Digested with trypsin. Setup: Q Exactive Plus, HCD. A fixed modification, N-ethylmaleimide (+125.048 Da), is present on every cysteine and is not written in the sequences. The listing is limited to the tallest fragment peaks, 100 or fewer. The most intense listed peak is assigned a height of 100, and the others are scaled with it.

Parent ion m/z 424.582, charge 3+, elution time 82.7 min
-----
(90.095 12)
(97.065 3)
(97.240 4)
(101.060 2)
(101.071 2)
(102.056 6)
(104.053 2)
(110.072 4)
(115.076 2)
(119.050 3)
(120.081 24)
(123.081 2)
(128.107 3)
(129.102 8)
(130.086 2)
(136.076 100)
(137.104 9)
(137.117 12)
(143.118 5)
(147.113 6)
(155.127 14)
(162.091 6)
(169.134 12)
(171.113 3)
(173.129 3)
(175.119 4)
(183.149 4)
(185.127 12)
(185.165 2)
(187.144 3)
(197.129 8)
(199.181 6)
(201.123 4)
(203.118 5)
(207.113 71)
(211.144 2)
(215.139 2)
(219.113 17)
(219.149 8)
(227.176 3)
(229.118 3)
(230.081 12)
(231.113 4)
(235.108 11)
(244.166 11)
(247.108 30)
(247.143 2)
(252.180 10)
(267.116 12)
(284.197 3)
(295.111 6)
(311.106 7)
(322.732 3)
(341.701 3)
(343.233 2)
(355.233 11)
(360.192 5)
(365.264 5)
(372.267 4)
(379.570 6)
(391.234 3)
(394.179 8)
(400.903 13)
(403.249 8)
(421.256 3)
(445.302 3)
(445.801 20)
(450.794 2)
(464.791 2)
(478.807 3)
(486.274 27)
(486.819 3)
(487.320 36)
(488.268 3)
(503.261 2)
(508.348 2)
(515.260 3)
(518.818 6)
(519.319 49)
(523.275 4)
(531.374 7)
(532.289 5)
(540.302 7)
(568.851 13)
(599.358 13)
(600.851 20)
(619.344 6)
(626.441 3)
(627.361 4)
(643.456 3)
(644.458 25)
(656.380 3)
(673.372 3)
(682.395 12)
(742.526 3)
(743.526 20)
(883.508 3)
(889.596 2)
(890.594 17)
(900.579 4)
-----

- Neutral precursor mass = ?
  Evaluating 3 × (m/z − 1.00728) gives 1270.724 Da.

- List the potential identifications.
  AYM[Oxidation]FVLR[Label:13C(6)15N(4)]PIK[Label:13C(6)15N(2)]
How sure: very strong, 99%

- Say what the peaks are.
  155.127: y1, 365.264: y3, 531.374: y4, 644.458: y5, 322.732: y5²⁺, 743.526: y6, 372.267: y6²⁺, 890.594: y7, 445.801: y7²⁺, 519.319: y8²⁺, 600.851: y9²⁺, 400.903: y9³⁺, 235.108: b2, 137.117: y1-H2O, 487.320: y8-CH4SO²⁺, 568.851: y9-CH4SO²⁺, 207.113: a2, 403.249: parent-CH4SO³⁺, 183.149: internal PI-CO, 211.144: internal PI, 219.149: internal FV-CO, 247.143: internal FV, 267.116: internal M[Oxidation]F-CO, 295.111: internal M[Oxidation]F, 311.106: internal YM[Oxidation], 394.179: internal M[Oxidation]FV, 104.053: M immonium, 120.081: F immonium, 136.076: Y immonium